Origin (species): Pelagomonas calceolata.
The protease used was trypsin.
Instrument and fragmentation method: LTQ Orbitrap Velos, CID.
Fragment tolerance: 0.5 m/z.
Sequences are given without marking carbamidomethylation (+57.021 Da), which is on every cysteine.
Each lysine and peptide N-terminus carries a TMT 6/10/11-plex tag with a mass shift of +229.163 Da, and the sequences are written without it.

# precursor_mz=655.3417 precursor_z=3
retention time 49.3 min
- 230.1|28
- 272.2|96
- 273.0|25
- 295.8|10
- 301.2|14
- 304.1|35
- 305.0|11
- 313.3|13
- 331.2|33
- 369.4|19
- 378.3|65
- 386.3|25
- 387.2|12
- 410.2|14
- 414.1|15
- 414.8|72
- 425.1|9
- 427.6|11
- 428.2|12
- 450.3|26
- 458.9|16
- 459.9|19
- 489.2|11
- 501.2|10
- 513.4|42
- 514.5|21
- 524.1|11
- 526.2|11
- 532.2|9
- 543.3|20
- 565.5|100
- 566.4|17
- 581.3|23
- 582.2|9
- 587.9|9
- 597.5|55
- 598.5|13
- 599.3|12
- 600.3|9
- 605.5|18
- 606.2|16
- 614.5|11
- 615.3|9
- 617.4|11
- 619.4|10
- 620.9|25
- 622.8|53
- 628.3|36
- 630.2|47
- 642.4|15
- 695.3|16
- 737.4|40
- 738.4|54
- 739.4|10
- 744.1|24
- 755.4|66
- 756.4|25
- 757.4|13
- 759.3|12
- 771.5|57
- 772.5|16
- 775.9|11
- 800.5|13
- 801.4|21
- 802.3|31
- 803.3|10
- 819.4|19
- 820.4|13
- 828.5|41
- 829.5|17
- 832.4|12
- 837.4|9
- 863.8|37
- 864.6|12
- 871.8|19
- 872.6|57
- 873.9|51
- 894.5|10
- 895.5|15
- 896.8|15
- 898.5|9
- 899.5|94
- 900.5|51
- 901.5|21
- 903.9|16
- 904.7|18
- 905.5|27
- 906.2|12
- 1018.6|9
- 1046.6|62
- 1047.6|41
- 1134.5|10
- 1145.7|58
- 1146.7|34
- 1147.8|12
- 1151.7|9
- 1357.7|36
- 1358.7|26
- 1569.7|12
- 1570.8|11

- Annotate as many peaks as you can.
  y2 331.2, y4^2+ 304.1, y6 819.4, y6^2+ 410.2, y7^2+ 459.9, y10^2+ 597.5, y13^2+ 775.9, y14^2+ 832.4, b1 301.2, b3 513.4, b4 642.4, b5 771.5, b6 828.5, b7 899.5, b7^2+ 450.3, b8 1046.6, b8^2+ 524.1, b9 1145.7, b11 1357.7, b14^2+ 895.5, y2-H2O 313.3, y6-H2O 801.4, y6-NH3 802.3, b12-H2O^2+ 744.1, a2 386.3, b5 M+1 772.5, y6-NH3 M+1 803.3, b6 M+1 829.5, b7 M+1 900.5, b8 M+1 1047.6, b9 M+1 1146.7, b11 M+1 1358.7

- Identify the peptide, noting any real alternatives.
  ALVEEGAFVPDM[+15.9949]ERR
Assignment confidence: confident

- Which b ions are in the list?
  b1, b3, b4, b5, b6, b7, b8, b9, b11 and b14.

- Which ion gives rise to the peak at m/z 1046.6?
  You are looking at b8 at m/z 1046.6, which corresponds to the first 8 residues (ALVEEGAF), charge 1+.

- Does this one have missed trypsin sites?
  After R14; 1 in total.